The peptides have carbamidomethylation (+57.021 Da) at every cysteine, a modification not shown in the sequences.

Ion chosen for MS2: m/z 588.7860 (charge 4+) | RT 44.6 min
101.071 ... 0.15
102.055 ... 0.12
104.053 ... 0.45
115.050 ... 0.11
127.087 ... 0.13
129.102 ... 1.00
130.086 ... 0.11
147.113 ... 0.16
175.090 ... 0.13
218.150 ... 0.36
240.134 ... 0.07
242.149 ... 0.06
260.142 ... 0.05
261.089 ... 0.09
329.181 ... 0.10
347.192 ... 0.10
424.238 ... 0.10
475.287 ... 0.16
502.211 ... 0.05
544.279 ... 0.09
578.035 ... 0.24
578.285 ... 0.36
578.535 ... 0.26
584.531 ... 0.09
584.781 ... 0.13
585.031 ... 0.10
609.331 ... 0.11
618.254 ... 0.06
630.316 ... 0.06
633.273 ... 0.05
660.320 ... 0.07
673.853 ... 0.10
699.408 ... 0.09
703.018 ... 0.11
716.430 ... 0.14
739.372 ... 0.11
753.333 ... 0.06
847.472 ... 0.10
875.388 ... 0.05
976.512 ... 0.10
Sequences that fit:
- [Carbamyl]-AMKDEEKMELQEMQLKEAK 50%
- [Carbamyl]-AMKDEEKMEIQEMQLKEAK 50%
Fragment annotation for the first candidate:
129.102 y1-H2O+
104.053 immonium M
218.150 y2+
147.113 y1+
475.287 y4+
101.071 immonium Q
716.430 y6+
584.781 parent-NH3++++ M+1
102.055 immonium E
130.086 y1-NH3+
609.331 y10++
703.018 y17+++
739.372 y12++
115.050 b1+
847.472 y7+
673.853 y11++
585.031 parent-NH3++++ M+2
347.192 y3+
976.512 y8+
424.238 y7++
329.181 y3-H2O+
584.531 parent-NH3++++
261.089 internal ME
699.408 y6-NH3+
544.279 y9-NH3++
660.320 y16+++
242.149 internal LQ
753.333 b12++
618.254 b5+
875.388 b7+
260.142 internal MK
502.211 internal KDEE

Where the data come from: Origin (species): Homo sapiens. Recorded for this sample: run type: fraction series; material: ureter tissue; clinical group: healthy; extract: whole tissue protein extract, OFFGel isoelectric focusing prefractionation, tryptic digest; method: Q Exactive, 120 min reversed-phase gradient, DDA; fraction: OFFGel fraction 2. The protein sample was treated with trypsin for digestion. The experiment used HCD for fragmentation.